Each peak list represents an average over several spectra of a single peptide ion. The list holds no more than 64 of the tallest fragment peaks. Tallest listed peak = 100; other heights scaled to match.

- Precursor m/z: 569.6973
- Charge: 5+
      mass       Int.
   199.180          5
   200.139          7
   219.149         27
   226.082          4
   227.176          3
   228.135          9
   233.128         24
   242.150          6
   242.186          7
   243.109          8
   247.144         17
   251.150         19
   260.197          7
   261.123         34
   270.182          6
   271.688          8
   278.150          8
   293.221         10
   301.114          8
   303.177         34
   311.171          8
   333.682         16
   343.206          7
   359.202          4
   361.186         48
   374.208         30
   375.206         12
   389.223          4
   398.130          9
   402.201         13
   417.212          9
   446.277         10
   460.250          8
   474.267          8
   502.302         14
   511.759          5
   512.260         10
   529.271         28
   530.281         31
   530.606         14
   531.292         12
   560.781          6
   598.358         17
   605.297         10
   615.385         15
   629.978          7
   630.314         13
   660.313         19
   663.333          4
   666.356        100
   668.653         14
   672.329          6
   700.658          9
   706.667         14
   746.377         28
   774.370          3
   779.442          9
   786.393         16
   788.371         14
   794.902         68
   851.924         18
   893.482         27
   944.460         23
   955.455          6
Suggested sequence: IKPYLLNN(deam)GQNPPAREHLQMPEQR (confidence 75%); alternatively IKPYLLN(deam)NGQNPPAREHLQMPEQR (confidence 10%)
Ion assignments (top candidate): y2 at 303.18 | y4 at 529.27 | y5 at 660.31 | y6 at 788.37 | y12^2 at 746.38 | y13^2 at 794.90 | y14^2 at 851.92 | y16^2 at 944.46 | y16^3 at 629.98 | b2 at 242.19 | b4 at 502.30 | b5 at 615.39 | y13-17^2 at 786.39 | b5-17 at 598.36 | internal-N(deam)GQ at 301.11 | internal-PYL at 374.21 | internal-KPY at 389.22 | internal-PYL M+1 at 375.21 | y16^3 M+1 at 630.31

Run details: Sample: Escherichia coli. Fragmentation technique: HCD.